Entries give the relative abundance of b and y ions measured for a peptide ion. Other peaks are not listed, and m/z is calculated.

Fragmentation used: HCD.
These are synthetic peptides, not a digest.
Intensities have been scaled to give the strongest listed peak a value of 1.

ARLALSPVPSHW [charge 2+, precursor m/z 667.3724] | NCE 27
m/z = 205.097; I = 0.08; label = y1
m/z = 228.146; I = 0.02; label = b2
m/z = 342.156; I = 0.25; label = y2
m/z = 355.221; I = 0.03; label = b7++
m/z = 412.267; I = 0.01; label = b4
m/z = 429.188; I = 0.04; label = y3
m/z = 453.282; I = 0.02; label = b9++
m/z = 525.351; I = 0.07; label = b5
m/z = 526.241; I = 0.62; label = y4
m/z = 565.327; I = 0.27; label = b11++
m/z = 612.383; I = 0.11; label = b6
m/z = 722.362; I = 0.06; label = y6
m/z = 808.504; I = 1.00; label = b8
m/z = 905.557; I = 0.02; label = b9
m/z = 992.589; I = 0.34; label = b10
m/z = 1106.599; I = 0.02; label = y10
m/z = 1129.648; I = 0.07; label = b11

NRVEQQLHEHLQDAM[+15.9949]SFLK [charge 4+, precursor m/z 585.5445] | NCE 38
m/z = 147.113; I = 0.55; label = y1
m/z = 204.136; I = 0.01; label = y3++
m/z = 260.197; I = 0.34; label = y2
m/z = 271.151; I = 0.23; label = b2
m/z = 314.164; I = 0.19; label = b5++
m/z = 370.220; I = 0.19; label = b3
m/z = 378.193; I = 0.07; label = b6++
m/z = 407.265; I = 0.17; label = y3
m/z = 424.546; I = 0.10; label = b10+++
m/z = 434.735; I = 0.04; label = b7++
m/z = 462.241; I = 0.08; label = b11+++
m/z = 491.238; I = 0.04; label = y12+++
m/z = 494.297; I = 0.26; label = y4
m/z = 499.262; I = 0.76; label = b4
m/z = 503.265; I = 0.36; label = b8++
m/z = 504.927; I = 0.15; label = b12+++
m/z = 543.269; I = 0.90; label = b13+++
m/z = 566.948; I = 0.21; label = b14+++
m/z = 567.786; I = 0.58; label = b9++
m/z = 603.303; I = 0.04; label = y10++
m/z = 614.305; I = 0.14; label = y15+++
m/z = 615.960; I = 0.06; label = b15+++
m/z = 627.321; I = 0.56; label = b5
m/z = 636.316; I = 1.00; label = b10++
m/z = 641.333; I = 0.12; label = y5
m/z = 667.824; I = 0.02; label = y11++
m/z = 692.858; I = 0.27; label = b11++
m/z = 712.370; I = 0.11; label = y6
m/z = 736.354; I = 0.06; label = y12++
m/z = 755.379; I = 0.42; label = b6
m/z = 756.887; I = 0.15; label = b12++
m/z = 792.896; I = 0.02; label = y13++
m/z = 814.400; I = 0.33; label = b13++
m/z = 827.397; I = 0.21; label = y7
m/z = 849.919; I = 0.19; label = b14++
m/z = 868.464; I = 0.35; label = b7
m/z = 923.437; I = 0.04; label = b15++
m/z = 955.455; I = 0.05; label = y8
m/z = 1005.522; I = 0.18; label = b8
m/z = 1068.539; I = 0.02; label = y9
m/z = 1134.565; I = 0.31; label = b9
m/z = 1271.624; I = 0.04; label = b10

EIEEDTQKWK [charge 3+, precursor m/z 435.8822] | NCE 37
m/z = 147.113; I = 0.66; label = y1
m/z = 231.147; I = 0.01; label = y3++
m/z = 243.134; I = 0.08; label = b2
m/z = 295.176; I = 0.02; label = y4++
m/z = 333.192; I = 1.00; label = y2
m/z = 345.700; I = 0.27; label = y5++
m/z = 372.177; I = 0.01; label = b3
m/z = 403.214; I = 0.20; label = y6++
m/z = 461.287; I = 0.50; label = y3
m/z = 467.735; I = 0.06; label = y7++
m/z = 532.256; I = 0.04; label = y8++
m/z = 589.346; I = 0.22; label = y4
m/z = 690.393; I = 0.26; label = y5
m/z = 805.420; I = 0.27; label = y6
m/z = 934.463; I = 0.05; label = y7
m/z = 1063.505; I = 0.01; label = y8

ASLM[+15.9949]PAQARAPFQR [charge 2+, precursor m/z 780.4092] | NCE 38
m/z = 159.076; I = 0.21; label = b2
m/z = 175.119; I = 1.00; label = y1
m/z = 272.160; I = 0.47; label = b3
m/z = 303.178; I = 0.10; label = y2
m/z = 423.241; I = 0.12; label = y7++
m/z = 450.246; I = 0.10; label = y3
m/z = 487.270; I = 0.13; label = y8++
m/z = 547.299; I = 0.38; label = y4
m/z = 571.315; I = 0.58; label = y10++
m/z = 618.336; I = 0.40; label = y5
m/z = 1141.623; I = 0.20; label = y10

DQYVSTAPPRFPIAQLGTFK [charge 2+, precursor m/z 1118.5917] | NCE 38
m/z = 147.113; I = 0.11; label = y1
m/z = 244.093; I = 1.00; label = b2
m/z = 294.181; I = 0.16; label = y2
m/z = 395.229; I = 0.06; label = y3
m/z = 407.156; I = 0.44; label = b3
m/z = 452.250; I = 0.11; label = y4
m/z = 506.225; I = 0.08; label = b4
m/z = 565.334; I = 0.06; label = y5
m/z = 693.393; I = 0.02; label = y6
m/z = 736.425; I = 0.04; label = y13++
m/z = 764.430; I = 0.03; label = y7
m/z = 974.567; I = 0.03; label = y9
m/z = 1115.548; I = 0.02; label = b10
m/z = 1374.789; I = 0.04; label = y12
m/z = 1471.842; I = 0.16; label = y13
m/z = 1542.879; I = 0.05; label = y14
m/z = 1643.927; I = 0.04; label = y15
m/z = 1671.849; I = 0.04; label = b15
m/z = 1730.959; I = 0.05; label = y16

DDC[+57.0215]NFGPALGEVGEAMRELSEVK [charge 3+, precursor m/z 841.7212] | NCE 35
m/z = 147.113; I = 0.34; label = y1
m/z = 231.061; I = 0.11; label = b2
m/z = 246.181; I = 0.23; label = y2
m/z = 375.224; I = 0.03; label = y3
m/z = 391.092; I = 0.13; label = b3
m/z = 462.256; I = 0.08; label = y4
m/z = 505.135; I = 0.07; label = b4
m/z = 575.340; I = 0.04; label = y5
m/z = 624.816; I = 0.05; label = y11++
m/z = 652.203; I = 0.12; label = b5
m/z = 674.350; I = 0.11; label = y12++
m/z = 738.872; I = 0.05; label = y13++
m/z = 767.383; I = 0.34; label = y14++
m/z = 823.925; I = 0.29; label = y15++
m/z = 859.443; I = 0.10; label = y16++
m/z = 860.484; I = 0.04; label = y7
m/z = 907.969; I = 0.69; label = y17++
m/z = 936.480; I = 1.00; label = y18++
m/z = 1010.014; I = 0.28; label = y19++
m/z = 1062.561; I = 0.10; label = y9
m/z = 1067.036; I = 0.11; label = y20++
m/z = 1248.625; I = 0.16; label = y11
m/z = 1347.694; I = 0.06; label = y12
m/z = 1533.758; I = 0.06; label = y14